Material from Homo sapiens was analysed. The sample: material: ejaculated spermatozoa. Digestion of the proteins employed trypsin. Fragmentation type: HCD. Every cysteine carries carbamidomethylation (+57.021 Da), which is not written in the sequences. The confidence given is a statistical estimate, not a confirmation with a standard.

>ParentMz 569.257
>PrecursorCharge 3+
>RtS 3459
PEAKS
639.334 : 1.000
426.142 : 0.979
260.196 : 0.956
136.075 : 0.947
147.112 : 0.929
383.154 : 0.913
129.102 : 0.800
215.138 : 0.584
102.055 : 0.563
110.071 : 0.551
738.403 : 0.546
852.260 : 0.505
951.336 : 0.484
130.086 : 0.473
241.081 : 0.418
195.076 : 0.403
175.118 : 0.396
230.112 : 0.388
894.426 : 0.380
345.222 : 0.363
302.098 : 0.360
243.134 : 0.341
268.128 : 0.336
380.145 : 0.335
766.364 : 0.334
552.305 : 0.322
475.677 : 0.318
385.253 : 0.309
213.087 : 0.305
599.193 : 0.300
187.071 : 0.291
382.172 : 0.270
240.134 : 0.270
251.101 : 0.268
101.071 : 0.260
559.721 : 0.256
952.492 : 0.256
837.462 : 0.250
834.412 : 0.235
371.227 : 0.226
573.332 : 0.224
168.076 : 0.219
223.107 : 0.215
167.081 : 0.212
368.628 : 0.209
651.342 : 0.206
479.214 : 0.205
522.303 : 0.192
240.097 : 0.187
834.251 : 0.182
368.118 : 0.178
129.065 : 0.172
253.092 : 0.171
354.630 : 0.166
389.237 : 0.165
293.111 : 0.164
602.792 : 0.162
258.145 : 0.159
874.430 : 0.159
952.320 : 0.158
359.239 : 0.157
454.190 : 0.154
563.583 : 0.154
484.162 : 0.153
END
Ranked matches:
- QEEDDHDVVSYEIK (0.99)
PTMs: none
Theoretical neutral mass: 1704.7479 Da
Explained intensity: 66%
Cleavages seen: 9 of 13
Protein: Cilia- and flagella-associated protein 44 (CFAP44, Q96MT7)
Protein positions: 654-667
Species: Homo sapiens
Matched peaks:
101.071 a1
102.055 immonium E
110.071 immonium H
129.102 y1-18
130.086 y1-17
136.075 immonium Y
147.112 y1
215.138 internal-EI-28
223.107 internal-SY-28
230.112 a2
240.097 b2-18
241.081 b2-17
243.134 internal-EI
251.101 internal-SY
253.092 internal-DH
260.196 y2
293.111 internal-YE
368.118 internal-DDH
368.628 b6-18^2+
371.227 y3-18
380.145 internal-SYE
389.237 y3
426.142 b7-18^2+
475.677 b8-18^2+
479.214 internal-VSYE
484.162 b4-18
552.305 y4
563.583 precursor-17^3+
599.193 b5-18
602.792 y10^2+
639.334 y5
738.403 y6
837.462 y7
852.260 b7-17
951.336 b8-17
952.492 y8